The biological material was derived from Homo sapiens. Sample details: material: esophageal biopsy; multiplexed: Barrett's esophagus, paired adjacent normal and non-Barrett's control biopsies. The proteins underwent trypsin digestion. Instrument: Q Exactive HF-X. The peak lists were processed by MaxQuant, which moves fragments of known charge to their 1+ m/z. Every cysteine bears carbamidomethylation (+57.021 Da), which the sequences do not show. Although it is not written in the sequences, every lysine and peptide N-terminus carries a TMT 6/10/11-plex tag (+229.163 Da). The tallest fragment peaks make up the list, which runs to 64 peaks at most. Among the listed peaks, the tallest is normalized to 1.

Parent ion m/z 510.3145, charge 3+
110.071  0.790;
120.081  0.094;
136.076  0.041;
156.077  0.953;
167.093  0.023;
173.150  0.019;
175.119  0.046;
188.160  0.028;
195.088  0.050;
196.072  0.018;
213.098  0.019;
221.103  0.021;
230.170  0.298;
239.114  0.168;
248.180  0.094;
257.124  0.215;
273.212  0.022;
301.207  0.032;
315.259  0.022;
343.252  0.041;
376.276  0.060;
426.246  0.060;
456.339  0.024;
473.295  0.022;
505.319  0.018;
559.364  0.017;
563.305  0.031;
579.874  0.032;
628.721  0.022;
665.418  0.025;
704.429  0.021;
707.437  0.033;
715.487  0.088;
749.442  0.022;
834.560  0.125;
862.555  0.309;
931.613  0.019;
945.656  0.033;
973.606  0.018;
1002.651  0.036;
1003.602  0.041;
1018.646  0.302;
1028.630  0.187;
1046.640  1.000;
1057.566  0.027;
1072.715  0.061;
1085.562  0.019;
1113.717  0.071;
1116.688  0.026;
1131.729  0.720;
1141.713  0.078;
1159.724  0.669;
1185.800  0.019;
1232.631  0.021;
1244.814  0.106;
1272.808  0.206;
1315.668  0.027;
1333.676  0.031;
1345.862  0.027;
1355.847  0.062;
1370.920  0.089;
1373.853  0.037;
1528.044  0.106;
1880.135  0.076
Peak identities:
  156.077 y1
  257.124 y2
  301.207 b1
  715.487 b3
  862.555 b4
  1046.640 b6
  1159.724 b7
  1272.808 b8
  1373.853 b9
  239.114 y2-H2O
  1028.630 b6-H2O
  1141.713 b7-H2O
  1355.847 b9-H2O
  273.212 a1
  834.560 a4
  1018.646 a6
  1131.729 a7
  1244.814 a8
  1345.862 a9
  110.071 Imm-H
  120.081 Imm-F
  230.170 whole tag
Peptide call: AGKFPSLLTH 98%
Modified residues: only the fixed ones | Calculated monoisotopic mass: 1527.9179 Da | Explained intensity: 81% | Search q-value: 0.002 | Source protein: Large ribosomal subunit protein uL1 (RPL10A, P62906) | Residues: 131-140 | Residues the ladder does not order: G2-K3, P5-S6